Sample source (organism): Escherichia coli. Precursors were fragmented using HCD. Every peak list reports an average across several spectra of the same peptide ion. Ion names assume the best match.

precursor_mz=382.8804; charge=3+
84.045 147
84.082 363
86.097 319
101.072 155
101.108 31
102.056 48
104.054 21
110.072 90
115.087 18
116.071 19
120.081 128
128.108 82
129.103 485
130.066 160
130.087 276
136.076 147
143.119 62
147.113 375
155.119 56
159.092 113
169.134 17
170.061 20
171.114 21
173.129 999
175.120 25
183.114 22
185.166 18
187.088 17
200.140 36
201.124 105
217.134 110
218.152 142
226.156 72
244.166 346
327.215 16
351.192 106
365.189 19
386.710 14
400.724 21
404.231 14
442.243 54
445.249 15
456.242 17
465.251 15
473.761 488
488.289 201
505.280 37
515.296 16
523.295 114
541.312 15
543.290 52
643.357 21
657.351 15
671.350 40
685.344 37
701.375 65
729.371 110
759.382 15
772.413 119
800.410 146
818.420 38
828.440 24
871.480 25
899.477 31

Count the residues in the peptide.
Residues: 10.

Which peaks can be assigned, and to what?
147.113 → y1
218.152 → y2
404.231 → y3
505.280 → y4
445.249 → y7²⁺
473.761 → y8²⁺
523.295 → y9²⁺
201.124 → b2
465.251 → b8²⁺
129.103 → y1-H2O
130.087 → y1-NH3
200.140 → y2-H2O
759.382 → y6-NH3
871.480 → y7-H2O
183.114 → b2-H2O
456.242 → b8-H2O²⁺
173.129 → a2
143.119 → GL-CO internal
171.114 → GL internal
327.215 → GLR internal
442.243 → GLRD internal
84.082 → imm(K-NH3)
86.097 → imm(L/I)
101.108 → imm(K)
159.092 → imm(W)

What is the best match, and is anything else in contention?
{"TVGLRDTWAK": "99%"}

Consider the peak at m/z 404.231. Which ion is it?
The ion y3 gives the peak at m/z 404.231; it corresponds to the last 3 residues (WAK), charge 1+.

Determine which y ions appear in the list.
y1, y2, y3, y4, y7, y8 and y9.